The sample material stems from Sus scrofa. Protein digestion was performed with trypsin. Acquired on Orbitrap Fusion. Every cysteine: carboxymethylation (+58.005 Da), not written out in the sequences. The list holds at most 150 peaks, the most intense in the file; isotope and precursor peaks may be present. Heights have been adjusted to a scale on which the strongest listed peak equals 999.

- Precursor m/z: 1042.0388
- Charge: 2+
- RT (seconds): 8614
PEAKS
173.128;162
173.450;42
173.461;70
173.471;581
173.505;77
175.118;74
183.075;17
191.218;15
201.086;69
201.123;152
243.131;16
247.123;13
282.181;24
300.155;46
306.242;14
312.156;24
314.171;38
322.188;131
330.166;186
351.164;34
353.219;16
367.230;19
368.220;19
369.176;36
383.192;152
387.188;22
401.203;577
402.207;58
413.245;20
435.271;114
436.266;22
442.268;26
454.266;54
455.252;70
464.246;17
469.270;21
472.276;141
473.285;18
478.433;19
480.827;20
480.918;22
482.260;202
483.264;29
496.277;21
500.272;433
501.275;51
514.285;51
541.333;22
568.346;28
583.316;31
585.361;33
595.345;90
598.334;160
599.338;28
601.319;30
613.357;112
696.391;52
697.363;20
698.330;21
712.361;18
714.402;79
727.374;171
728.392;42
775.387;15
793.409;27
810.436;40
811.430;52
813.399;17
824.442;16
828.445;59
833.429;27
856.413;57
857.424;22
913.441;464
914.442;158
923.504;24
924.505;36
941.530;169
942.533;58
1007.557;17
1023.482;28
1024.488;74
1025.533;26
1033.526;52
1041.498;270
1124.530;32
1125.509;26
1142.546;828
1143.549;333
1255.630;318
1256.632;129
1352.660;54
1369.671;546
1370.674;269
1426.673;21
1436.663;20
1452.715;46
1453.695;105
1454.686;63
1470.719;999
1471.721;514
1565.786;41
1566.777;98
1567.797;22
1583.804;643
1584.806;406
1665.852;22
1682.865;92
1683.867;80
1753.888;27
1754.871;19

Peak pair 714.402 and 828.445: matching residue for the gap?
The gap comes to 114.043. The residue that fits is asparagine (N), residue mass 114.043.

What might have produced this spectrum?
SLEAVITNLTQGEEYLFR, very high

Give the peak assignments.
175.12  y1 +R
322.19  y2 +F
435.27  y3 +L
598.33  y4 +Y
727.37  y5 +E
856.41  y6 +E
913.44  y7 +G
1142.55  y9 +TQ
1255.63  y10 +L
1369.67  y11 +N
1470.72  y12 +T
1583.80  y13 +I
1682.87  y14 +V
201.12  b2 +SL
330.17  b3 +E
401.20  b4 +A
500.27  b5 +V
613.36  b6 +I
714.40  b7 +T
828.45  b8 +N
941.53  b9 +L
1023.48  y8-H2O
1124.53  y9-H2O
1125.51  y9-NH3
1452.72  y12-H2O
1453.70  y12-NH3
1565.79  y13-H2O
1566.78  y13-NH3
1665.85  y14-NH3
833.43  y14-NH3^2+
312.16  b3-H2O
383.19  b4-H2O
482.26  b5-H2O
595.35  b6-H2O
696.39  b7-H2O
810.44  b8-H2O
924.51  b9-NH3
173.13  a2
472.28  a5
585.36  a6
1033.53  parent-NH3^2+
183.08  EA-H2O internal
201.09  EA internal
243.13  LE internal
300.16  EAV internal
314.17  LEA internal
442.27  ITNL internal
402.21  b4 isotope
483.26  b5-H2O isotope
501.28  b5 isotope
599.34  y4 isotope
857.42  y6 isotope
914.44  y7 isotope
942.53  b9 isotope
1143.55  y9 isotope
1256.63  y10 isotope
1370.67  y11 isotope
1454.69  y12-NH3 isotope
1471.72  y12 isotope
1584.81  y13 isotope
1683.87  y14 isotope

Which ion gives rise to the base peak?
m/z 1470.719 represents y12, namely the last 12 residues (TNLTQGEEYLFR), charge 1+.

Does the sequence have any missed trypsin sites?
Zero missed sites.

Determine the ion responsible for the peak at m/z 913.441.
Peak at m/z 913.441, assigned y7: the last 7 residues (GEEYLFR), charge 1+.

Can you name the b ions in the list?
b2, b3, b4, b5, b6, b7, b8 and b9.